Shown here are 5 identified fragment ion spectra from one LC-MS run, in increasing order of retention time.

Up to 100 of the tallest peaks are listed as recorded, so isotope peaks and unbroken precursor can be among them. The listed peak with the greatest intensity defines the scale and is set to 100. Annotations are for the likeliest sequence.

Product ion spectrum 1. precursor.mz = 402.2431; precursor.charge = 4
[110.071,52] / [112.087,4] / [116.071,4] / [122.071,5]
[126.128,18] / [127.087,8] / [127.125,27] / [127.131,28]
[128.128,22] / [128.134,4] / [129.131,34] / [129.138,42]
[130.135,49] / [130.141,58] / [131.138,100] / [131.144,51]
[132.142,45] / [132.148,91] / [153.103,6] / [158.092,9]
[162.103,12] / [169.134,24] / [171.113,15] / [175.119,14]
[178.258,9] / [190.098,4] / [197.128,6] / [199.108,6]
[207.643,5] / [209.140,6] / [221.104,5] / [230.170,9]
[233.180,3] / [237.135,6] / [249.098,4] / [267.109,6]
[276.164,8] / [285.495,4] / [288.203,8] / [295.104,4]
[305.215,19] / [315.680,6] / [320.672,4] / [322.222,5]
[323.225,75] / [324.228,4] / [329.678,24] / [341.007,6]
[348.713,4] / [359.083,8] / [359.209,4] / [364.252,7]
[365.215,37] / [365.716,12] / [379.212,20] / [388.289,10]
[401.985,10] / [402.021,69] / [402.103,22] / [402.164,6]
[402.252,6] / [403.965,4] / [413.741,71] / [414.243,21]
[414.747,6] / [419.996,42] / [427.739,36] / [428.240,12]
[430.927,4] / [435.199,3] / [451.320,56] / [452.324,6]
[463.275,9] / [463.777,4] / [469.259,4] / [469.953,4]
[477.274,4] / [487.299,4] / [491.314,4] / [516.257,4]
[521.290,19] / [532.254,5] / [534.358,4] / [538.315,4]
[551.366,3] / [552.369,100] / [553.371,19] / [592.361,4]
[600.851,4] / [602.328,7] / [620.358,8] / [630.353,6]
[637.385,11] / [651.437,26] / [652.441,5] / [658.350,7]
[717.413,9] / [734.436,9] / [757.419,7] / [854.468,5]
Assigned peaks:
451.320  y1
552.369  y2
651.437  y3
600.851  y8 2+
534.358  y2-H2O
469.259  b6-H2O 2+
110.071  imm(H)
305.215  whole tag
126.128  reporter ion
127.125  reporter ion
127.131  reporter ion
128.128  reporter ion
128.134  reporter ion
129.131  reporter ion
129.138  reporter ion
130.135  reporter ion
130.141  reporter ion
131.138  reporter ion
131.144  reporter ion
132.142  reporter ion
132.148  reporter ion
452.324  y1 iso1
553.371  y2 iso1
652.441  y3 iso1
Proposed peptide: [+304.2071]-TPVSEHVTK[+304.2071] (95%)
Formula: C59[13C]14H122N14[15N]4O21 | Calculated mass: 1604.9383 Da | Precursor error: +3.1 ppm | From protein: Albumin (Alb, P07724) | Precursor neutral mass: 1604.943 Da | Stretches of unproven order: P2-H6

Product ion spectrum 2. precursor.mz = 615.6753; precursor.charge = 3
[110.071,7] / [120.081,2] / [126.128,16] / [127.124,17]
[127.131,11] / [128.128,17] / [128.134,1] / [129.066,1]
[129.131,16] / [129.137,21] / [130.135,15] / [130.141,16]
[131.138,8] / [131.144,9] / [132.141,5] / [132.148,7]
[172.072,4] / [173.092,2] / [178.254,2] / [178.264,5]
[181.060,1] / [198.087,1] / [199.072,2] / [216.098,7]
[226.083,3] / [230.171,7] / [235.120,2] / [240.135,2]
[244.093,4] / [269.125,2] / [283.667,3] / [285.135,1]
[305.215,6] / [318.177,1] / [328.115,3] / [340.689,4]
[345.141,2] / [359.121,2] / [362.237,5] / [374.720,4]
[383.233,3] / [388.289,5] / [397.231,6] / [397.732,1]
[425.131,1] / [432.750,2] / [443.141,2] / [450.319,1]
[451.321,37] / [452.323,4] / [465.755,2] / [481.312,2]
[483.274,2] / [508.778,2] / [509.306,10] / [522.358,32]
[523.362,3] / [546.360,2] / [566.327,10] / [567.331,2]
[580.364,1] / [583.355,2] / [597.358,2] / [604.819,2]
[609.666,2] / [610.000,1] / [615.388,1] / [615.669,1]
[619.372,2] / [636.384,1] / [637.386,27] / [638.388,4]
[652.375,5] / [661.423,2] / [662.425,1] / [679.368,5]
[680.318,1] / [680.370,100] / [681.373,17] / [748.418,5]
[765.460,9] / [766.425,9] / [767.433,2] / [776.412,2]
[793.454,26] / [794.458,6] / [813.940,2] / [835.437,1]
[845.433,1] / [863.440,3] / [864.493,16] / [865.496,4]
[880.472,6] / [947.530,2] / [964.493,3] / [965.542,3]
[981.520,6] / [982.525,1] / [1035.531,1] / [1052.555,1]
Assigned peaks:
451.321  y1
522.358  y2
637.386  y3
766.425  y4
880.472  y5
981.520  y6
1052.555  y7
362.237  b1
509.306  b2
566.327  b3
680.370  b4
793.454  b5
864.493  b6
965.542  b7
619.372  y3-H2O
748.418  y4-H2O
863.440  y5-NH3
964.493  y6-NH3
1035.531  y7-NH3
947.530  b7-H2O
481.312  a2
652.375  a4
765.460  a5
609.666  p-H2O 3+
615.669  p 3+
172.072  int GN
173.092  int AT
198.087  int TN-H2O
216.098  int TN
226.083  int NE-H2O
244.093  int NE
345.141  int TNE
359.121  int NED
120.081  imm(F)
305.215  whole tag
126.128  reporter ion
127.124  reporter ion
127.131  reporter ion
128.128  reporter ion
128.134  reporter ion
129.131  reporter ion
129.137  reporter ion
130.135  reporter ion
130.141  reporter ion
131.138  reporter ion
131.144  reporter ion
132.141  reporter ion
132.148  reporter ion
452.323  y1 iso1
523.362  y2 iso1
567.331  b3 iso1
610.000  p-H2O 3+ iso1
638.388  y3 iso1
681.373  b4 iso1
767.433  y4 iso1
794.458  b5 iso1
865.496  b6 iso1
982.525  y6 iso1
Proposed peptide: [+304.2071]-GFGNIATNEDAK[+304.2071] (99%)
Formula: C68[13C]14H131N17[15N]4O26 | Calculated mass: 1843.9925 Da | Precursor error: +6.3 ppm | From protein: Fibrinogen beta chain (Fgb, Q8K0E8) | Precursor neutral mass: 1844.004 Da | Stretches of unproven order: none

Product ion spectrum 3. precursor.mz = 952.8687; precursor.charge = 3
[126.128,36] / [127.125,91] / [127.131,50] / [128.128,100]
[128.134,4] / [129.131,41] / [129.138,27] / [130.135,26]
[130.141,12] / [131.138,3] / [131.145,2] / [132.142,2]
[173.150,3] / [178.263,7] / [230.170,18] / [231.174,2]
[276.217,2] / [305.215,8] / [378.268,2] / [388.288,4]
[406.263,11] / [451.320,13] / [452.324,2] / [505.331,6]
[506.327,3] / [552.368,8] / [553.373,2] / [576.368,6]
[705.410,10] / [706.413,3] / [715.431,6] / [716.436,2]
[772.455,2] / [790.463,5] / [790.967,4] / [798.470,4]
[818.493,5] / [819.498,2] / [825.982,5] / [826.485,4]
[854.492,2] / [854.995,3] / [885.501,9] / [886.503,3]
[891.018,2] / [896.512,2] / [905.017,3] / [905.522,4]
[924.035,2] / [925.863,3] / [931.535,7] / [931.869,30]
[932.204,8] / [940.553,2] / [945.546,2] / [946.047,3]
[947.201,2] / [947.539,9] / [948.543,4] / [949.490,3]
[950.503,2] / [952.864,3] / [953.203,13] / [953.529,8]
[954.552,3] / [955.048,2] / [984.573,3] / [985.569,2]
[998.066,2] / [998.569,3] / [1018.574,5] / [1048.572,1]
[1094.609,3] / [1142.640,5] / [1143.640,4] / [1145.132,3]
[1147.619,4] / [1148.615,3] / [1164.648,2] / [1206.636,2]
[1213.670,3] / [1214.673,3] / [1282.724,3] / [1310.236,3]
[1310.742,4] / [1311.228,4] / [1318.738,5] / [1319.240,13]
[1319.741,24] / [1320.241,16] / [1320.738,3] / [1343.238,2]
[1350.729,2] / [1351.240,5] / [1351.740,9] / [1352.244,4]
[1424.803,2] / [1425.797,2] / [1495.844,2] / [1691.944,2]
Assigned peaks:
451.320  y1
552.368  y2
715.431  y3
1048.572  y6
1206.636  y8
406.263  b1
505.331  b2
576.368  b3
705.410  b4
818.493  b5
947.539  b6
1018.574  b7
1147.619  b8
790.463  b9 2+
825.982  b10 2+
854.492  b11 2+
905.017  b12 2+
954.552  b13 2+
998.066  b14 2+
798.470  y4-CH4SO
885.501  y5-CH4SO
984.573  y6-CH4SO
1142.640  y8-CH4SO
1213.670  y9-CH4SO
896.512  b12-NH3 2+
945.546  b13-H2O 2+
378.268  a1
931.535  p-CH4SO 3+
952.864  p 3+
305.215  whole tag
126.128  reporter ion
127.125  reporter ion
127.131  reporter ion
128.128  reporter ion
128.134  reporter ion
129.131  reporter ion
129.138  reporter ion
130.135  reporter ion
130.141  reporter ion
131.138  reporter ion
131.145  reporter ion
132.142  reporter ion
452.324  y1 iso1
553.373  y2 iso1
706.413  b4 iso1
716.436  y3 iso1
790.967  b9 2+ iso1
819.498  b5 iso1
826.485  b10 2+ iso1
854.995  b11 2+ iso1
886.503  y5-CH4SO iso1
905.522  b12 2+ iso1
946.047  b13-H2O 2+ iso1
948.543  b6 iso1
955.048  b13 2+ iso1
985.569  y6-CH4SO iso1
998.569  b14 2+ iso1
1143.640  y8-CH4SO iso1
1148.615  b8 iso1
1214.673  y9-CH4SO iso1
Proposed peptide: [+304.2071]-TVAELEAEK[+304.2071]AGTVSM[+15.9949]YTK[+304.2071] (99%)
Formula: C107[13C]21H213N23[15N]6O40S | Calculated mass: 2855.5772 Da | Precursor error: +2.5 ppm | From protein: NAD(P) transhydrogenase, mitochondrial (Nnt, Q61941) | Precursor neutral mass: 2855.584 Da | Stretches of unproven order: none

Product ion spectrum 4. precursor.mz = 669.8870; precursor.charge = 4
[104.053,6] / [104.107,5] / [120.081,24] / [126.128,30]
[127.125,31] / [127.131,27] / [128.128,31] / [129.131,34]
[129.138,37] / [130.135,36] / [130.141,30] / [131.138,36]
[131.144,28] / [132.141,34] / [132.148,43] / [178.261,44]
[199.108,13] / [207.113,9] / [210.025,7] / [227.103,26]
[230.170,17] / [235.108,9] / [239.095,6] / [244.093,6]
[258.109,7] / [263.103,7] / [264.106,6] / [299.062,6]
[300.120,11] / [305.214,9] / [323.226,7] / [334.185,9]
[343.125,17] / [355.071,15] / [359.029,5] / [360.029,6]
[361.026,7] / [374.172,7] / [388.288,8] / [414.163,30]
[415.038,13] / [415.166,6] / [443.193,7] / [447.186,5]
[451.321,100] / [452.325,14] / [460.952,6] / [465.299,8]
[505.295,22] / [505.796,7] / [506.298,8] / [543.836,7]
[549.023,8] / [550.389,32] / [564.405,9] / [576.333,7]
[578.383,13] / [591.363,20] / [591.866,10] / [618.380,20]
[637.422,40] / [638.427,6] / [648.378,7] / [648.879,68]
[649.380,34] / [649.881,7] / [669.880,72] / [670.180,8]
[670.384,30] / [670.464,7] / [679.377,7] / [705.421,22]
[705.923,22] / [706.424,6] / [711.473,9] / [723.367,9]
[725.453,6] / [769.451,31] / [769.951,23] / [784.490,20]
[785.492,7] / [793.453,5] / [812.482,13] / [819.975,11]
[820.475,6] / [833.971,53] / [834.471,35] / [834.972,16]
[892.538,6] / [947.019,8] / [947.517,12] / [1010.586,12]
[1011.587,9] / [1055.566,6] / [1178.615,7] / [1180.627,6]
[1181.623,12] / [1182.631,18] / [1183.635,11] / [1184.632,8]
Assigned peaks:
451.321  y1
550.389  y2
637.422  y3
784.490  y4
1010.586  y6
505.295  b2
618.380  b3
591.363  b5 2+
648.879  b6 2+
705.421  b7 2+
769.451  b8 2+
833.971  b9 2+
947.019  b11 2+
1055.566  b13-NH3 2+
669.880  p 4+
199.108  int EP-CO
207.113  int FS-CO
227.103  int EP
235.108  int FS
258.109  int QE
374.172  int EIM
679.377  int MK[+304.2071]D
104.053  imm(M)
120.081  imm(F)
305.214  whole tag
126.128  reporter ion
127.125  reporter ion
127.131  reporter ion
128.128  reporter ion
129.131  reporter ion
129.138  reporter ion
130.135  reporter ion
130.141  reporter ion
131.138  reporter ion
131.144  reporter ion
132.141  reporter ion
132.148  reporter ion
452.325  y1 iso1
506.298  b2 iso1
591.866  b5 2+ iso1
638.427  y3 iso1
649.380  b6 2+ iso1
649.881  b6 2+ iso2
705.923  b7 2+ iso1
706.424  b7 2+ iso2
769.951  b8 2+ iso1
785.492  y4 iso1
834.471  b9 2+ iso1
834.972  b9 2+ iso2
947.517  b11 2+ iso1
1011.587  y6 iso1
Proposed peptide: [+304.2071]-AEIMK[+304.2071]DLQEPEFSVK[+304.2071] (99%)
Formula: C102[13C]21H201N21[15N]6O35S | Calculated mass: 2675.5026 Da | Precursor error: +6.1 ppm | From protein: Histamine N-methyltransferase (Hnmt, Q91VF2) | Precursor neutral mass: 2675.519 Da | Stretches of unproven order: A1-E2, M4-K5, P10-E11

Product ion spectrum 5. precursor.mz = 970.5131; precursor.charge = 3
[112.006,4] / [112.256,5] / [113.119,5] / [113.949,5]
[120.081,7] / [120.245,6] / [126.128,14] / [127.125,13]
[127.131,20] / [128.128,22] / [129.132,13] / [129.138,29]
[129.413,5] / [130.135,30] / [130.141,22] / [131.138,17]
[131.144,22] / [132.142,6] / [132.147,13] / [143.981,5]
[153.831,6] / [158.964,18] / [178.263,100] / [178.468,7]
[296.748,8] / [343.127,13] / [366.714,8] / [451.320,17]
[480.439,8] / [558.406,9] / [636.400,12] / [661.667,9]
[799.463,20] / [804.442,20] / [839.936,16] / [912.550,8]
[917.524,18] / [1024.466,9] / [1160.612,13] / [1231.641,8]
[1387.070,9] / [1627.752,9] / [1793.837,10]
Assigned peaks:
451.320  y1
636.400  y3
799.463  y4
912.550  y5
804.442  b4
917.524  b5
1160.612  b7
120.081  imm(F)
126.128  reporter ion
127.125  reporter ion
127.131  reporter ion
128.128  reporter ion
129.132  reporter ion
129.138  reporter ion
130.135  reporter ion
130.141  reporter ion
131.138  reporter ion
131.144  reporter ion
132.142  reporter ion
132.147  reporter ion
Proposed peptide: [+304.2071]-EIQEIQDFSGNLGDFIYGQK[+304.2071] (90%)
Formula: C119[13C]14H203N27[15N]4O41 | Calculated mass: 2908.5104 Da | Precursor error: +2.4 ppm | From protein: Microtubule-actin cross-linking factor 1, isoforms 1/2/3/4 (Macf1, Q9QXZ0) | Precursor neutral mass: 2908.517 Da | Stretches of unproven order: E1-E4, Q6-D7, F8-F15, G18-Q19

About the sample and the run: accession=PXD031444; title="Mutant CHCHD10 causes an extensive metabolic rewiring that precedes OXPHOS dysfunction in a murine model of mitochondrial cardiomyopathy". Sample species: Mus musculus. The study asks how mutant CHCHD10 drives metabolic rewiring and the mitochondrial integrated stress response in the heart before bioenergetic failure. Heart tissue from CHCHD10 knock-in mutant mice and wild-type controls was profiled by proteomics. Heart tissue was minced, homogenized and lysed in 9 M urea, 50 mM Tris pH 8 with phosphatase and protease inhibitors. LC-MS/MS was run on an Orbitrap Fusion Lumos. Conditions of this sample: material: heart. The peptides result from digestion with trypsin. Acquisition: HCD on Orbitrap Fusion Lumos.